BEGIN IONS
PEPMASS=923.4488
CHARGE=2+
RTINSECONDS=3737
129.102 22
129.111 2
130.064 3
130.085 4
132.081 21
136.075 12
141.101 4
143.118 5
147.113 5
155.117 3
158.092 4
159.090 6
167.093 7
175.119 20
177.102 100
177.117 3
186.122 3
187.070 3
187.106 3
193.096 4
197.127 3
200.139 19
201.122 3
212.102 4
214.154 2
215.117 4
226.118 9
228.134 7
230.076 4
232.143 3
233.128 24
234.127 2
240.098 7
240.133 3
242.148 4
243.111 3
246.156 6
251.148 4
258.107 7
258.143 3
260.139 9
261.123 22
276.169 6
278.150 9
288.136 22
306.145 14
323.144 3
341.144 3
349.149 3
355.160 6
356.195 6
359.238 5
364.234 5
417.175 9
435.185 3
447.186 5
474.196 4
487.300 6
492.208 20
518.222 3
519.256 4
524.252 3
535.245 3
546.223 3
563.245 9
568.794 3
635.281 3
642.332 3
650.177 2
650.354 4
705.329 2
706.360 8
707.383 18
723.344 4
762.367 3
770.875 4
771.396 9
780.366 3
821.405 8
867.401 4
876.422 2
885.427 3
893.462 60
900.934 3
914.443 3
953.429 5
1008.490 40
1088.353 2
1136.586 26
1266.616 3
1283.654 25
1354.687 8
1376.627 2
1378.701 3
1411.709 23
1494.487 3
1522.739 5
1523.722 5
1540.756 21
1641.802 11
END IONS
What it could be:
- [+57.0215]-FTEGAFKDWGYQLAR (moderate, 80%)
- another sequence or form (very weak, 20%)
Observed mass: 1844.883 Da
Annotated peaks: 175.119 -> y1; 246.156 -> y2; 359.238 -> y3; 487.300 -> y4; 650.354 -> y5; 707.383 -> y6; 893.462 -> y7; 1008.490 -> y8; 1136.586 -> y9; 568.794 -> y9(2+); 1283.654 -> y10; 642.332 -> y10(2+); 1354.687 -> y11; 1411.709 -> y12; 706.360 -> y12(2+); 1540.756 -> y13; 770.875 -> y13(2+); 1641.802 -> y14; 821.405 -> y14(2+); 306.145 -> b2; 435.185 -> b3; 492.208 -> b4; 563.245 -> b5; 953.429 -> b8; 158.092 -> y1-NH3; 1266.616 -> y10-NH3; 1522.739 -> y13-H2O; 1523.722 -> y13-NH3; 762.367 -> y13-NH3(2+); 288.136 -> b2-H2O; 417.175 -> b3-H2O; 474.196 -> b4-H2O; 177.102 -> a1; 278.150 -> a2; 914.443 -> precursor-H2O(2+); 187.070 -> internal EG; 214.154 -> internal QL-CO; 240.098 -> internal EGA-H2O; 242.148 -> internal QL; 258.107 -> internal EGA; 276.169 -> internal FK; 349.149 -> internal GYQ; 136.075 -> Y immonium; 159.090 -> W immonium

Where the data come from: Biological source: Escherichia coli. Digestion: trypsin. Fragmentation by HCD; spectra measured on Q Exactive.